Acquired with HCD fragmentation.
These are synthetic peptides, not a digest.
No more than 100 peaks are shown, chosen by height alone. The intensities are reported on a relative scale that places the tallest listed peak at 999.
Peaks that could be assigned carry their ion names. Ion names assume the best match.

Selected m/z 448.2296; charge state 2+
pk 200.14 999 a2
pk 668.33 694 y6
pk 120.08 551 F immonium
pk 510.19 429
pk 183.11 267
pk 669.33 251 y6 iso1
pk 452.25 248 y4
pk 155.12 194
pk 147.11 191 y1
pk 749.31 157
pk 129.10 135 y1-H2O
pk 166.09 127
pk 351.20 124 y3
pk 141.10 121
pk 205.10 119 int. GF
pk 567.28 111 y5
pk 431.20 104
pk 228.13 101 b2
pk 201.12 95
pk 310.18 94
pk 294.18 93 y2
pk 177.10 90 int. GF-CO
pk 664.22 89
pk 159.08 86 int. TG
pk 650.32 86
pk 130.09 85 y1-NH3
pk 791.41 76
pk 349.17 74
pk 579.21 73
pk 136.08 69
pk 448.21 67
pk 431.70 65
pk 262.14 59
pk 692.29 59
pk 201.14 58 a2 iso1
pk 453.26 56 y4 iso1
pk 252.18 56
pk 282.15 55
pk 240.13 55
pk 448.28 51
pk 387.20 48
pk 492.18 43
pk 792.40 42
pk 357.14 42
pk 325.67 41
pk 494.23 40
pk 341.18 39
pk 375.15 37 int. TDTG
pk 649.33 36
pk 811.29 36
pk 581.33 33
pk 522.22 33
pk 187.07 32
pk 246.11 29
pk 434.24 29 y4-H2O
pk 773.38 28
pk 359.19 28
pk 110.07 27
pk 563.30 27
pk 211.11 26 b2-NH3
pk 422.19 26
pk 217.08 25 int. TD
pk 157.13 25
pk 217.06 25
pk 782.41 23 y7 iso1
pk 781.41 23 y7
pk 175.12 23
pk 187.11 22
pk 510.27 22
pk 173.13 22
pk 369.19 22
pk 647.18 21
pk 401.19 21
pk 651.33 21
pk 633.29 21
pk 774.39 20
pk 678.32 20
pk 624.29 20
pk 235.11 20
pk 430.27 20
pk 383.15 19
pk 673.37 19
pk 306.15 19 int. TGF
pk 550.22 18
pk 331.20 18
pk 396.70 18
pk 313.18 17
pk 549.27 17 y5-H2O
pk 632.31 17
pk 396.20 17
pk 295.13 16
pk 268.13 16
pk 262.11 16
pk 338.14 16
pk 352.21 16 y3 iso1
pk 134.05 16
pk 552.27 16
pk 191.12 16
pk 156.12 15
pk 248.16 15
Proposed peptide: NITDTGFK - 0.99
Modified residues: none
Formula: C39H62N10O14
Theoretical neutral mass: 894.4447 Da
Matched intensity: 53%
Cleavages seen: 7 of 7
Neutral mass: 894.445 Da